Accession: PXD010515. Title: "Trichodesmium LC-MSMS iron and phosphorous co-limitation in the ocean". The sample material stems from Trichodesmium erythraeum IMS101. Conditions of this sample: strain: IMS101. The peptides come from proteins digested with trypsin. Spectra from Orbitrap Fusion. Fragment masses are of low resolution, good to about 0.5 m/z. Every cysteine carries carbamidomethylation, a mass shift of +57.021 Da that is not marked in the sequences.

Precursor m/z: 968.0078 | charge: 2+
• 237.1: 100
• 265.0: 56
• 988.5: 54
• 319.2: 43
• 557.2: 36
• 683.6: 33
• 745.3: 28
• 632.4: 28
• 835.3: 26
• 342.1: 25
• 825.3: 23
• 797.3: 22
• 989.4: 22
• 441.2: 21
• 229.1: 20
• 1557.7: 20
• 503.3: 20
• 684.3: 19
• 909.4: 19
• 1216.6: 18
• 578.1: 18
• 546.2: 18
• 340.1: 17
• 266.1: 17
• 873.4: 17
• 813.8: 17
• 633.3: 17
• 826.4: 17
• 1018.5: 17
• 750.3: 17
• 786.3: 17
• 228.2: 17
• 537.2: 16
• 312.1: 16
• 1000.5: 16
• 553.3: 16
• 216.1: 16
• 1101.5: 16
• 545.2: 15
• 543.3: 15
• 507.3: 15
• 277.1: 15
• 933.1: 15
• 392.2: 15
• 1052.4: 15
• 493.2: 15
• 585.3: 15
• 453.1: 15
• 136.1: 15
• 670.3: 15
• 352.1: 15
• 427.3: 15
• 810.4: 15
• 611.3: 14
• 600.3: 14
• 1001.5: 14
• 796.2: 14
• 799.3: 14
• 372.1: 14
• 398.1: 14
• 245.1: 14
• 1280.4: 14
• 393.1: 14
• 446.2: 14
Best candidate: TYIDLNNINEIEAIATK, near certain
Modified residues: none
Elemental formula: C85H139N21O30
Theoretical neutral mass: 1933.9997 Da
Explained intensity: 32%
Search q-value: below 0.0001
Measured neutral mass: 1934.001 Da
Stretches of unproven order: T1-Y2, L5-N7, N9-E10, A13-I14, A15-K17
Peak labels: 136.1 (imm Y), 237.1 (a2), 265.0 (b2), 319.2 (y3), 493.2 (b4), 503.3 (y5), 632.4 (y6), 745.3 (y7), 988.5 (y9), 989.4 (y9 isotope), 1101.5 (y10), 1557.7 (y14)